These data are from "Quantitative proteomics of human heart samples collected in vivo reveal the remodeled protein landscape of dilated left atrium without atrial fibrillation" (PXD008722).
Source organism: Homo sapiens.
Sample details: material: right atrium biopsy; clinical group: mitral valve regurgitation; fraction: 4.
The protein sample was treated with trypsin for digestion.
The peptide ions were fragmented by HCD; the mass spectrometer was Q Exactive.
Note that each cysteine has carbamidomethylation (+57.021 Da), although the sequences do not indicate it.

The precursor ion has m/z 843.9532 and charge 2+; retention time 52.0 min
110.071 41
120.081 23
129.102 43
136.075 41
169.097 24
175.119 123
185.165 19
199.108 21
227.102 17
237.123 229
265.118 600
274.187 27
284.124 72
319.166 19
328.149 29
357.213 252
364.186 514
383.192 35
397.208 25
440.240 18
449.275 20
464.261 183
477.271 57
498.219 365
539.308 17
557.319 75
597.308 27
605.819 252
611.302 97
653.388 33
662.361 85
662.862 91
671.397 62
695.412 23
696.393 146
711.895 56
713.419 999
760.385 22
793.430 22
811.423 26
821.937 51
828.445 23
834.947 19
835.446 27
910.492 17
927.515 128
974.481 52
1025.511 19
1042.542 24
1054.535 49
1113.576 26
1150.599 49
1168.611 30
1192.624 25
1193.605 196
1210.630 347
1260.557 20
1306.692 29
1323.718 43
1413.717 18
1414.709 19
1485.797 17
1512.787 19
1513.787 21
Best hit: TYVLPADVDPWRVR
Confidence: almost certain
Could also be: none
PTMs: none
Formula: C78H119N21O21
Monoisotopic mass: 1685.8889 Da
Error: +1.7 ppm
Share of listed intensity explained: 84%
Protein: Heat shock protein beta-2 (HSPB2, Q16082)
Protein positions: 120-133
Organism: Homo sapiens
Order not shown by the fragments: P10-R12
Ion assignments:
175.119,y1 +R
274.187,y2 +V
713.419,y5 +PWR
828.445,y6 +D
927.515,y7 +V
464.261,y7^2+
1042.542,y8 +D
1113.576,y9 +A
1210.630,y10 +P
605.819,y10^2+
1323.718,y11 +L
662.361,y11^2+
711.895,y12^2+ +V
793.430,y13^2+ +Y
265.118,b2 +TY
364.186,b3 +V
477.271,b4 +L
760.385,b7 +PAD
974.481,b9 +VD
1413.717,b12 +PWR
1512.787,b13 +V
696.393,y5-17
811.423,y6-17
910.492,y7-17
1025.511,y8-17
1192.624,y10-18
1193.605,y10-17
597.308,y10-17^2+
1306.692,y11-17
237.123,a2
449.275,a4
834.947,parent-18^2+
169.097,PA internal
284.124,PAD internal
383.192,PADV internal
397.208,LPAD internal
440.240,PWR internal
498.219,PADVD internal
539.308,PWRV internal
136.075,imm. Y
662.862,y11^2+ M+1
835.446,parent-18^2+ M+1
1414.709,b12 M+1
1513.787,b13 M+1